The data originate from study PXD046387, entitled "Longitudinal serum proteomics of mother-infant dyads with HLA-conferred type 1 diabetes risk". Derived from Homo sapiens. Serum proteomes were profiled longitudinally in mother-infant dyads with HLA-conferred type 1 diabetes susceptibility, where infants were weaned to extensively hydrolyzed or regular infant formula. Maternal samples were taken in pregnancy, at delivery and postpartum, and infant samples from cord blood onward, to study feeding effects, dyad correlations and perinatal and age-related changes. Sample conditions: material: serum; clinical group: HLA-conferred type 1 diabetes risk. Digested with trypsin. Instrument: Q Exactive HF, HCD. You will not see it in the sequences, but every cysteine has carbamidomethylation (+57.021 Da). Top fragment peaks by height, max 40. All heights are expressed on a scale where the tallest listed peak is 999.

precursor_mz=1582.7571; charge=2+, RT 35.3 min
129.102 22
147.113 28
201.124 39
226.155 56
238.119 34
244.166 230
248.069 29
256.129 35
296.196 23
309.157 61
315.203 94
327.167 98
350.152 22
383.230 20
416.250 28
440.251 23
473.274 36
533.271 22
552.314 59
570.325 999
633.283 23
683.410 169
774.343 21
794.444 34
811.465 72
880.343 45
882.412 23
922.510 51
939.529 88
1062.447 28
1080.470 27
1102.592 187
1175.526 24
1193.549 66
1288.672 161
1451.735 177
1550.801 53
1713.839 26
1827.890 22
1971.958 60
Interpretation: VTISCSGSSSNIGSNYVYWYQQLPGTAPK
Confidence: very strong
Formula: C140H210N36O46S
Monoisotopic mass: 3163.4921 Da
Bonds covered: 16 of 28
Species: Homo sapiens
Measured neutral mass: 3163.500 Da
Order not shown by the fragments: V1-T2, I3-N11, G13-Y16
Explained peaks: y1 (147.113) | y2 (244.166) | y3 (315.203) | y4 (416.250) | y5 (473.274) | y6 (570.325) | y7 (683.410) | y8 (811.465) | y9 (939.529) | y10 (1102.592) | y11 (1288.672) | y12 (1451.735) | y13 (1550.801) | y17 (1971.958) | b2 (201.124) | b11 (1080.470) | b12 (1193.549) | y1-H2O (129.102) | y2-H2O (226.155) | y6-H2O (552.314) | y8-NH3 (794.444) | y9-NH3 (922.510) | b3-H2O (296.196) | b4-H2O (383.230) | b8-H2O (774.343) | b11-H2O (1062.447) | int PGT-H2O (238.119) | int SC (248.069) | int PGT (256.129) | int PGTA (327.167) | int YW (350.152) | int YQQL (533.271)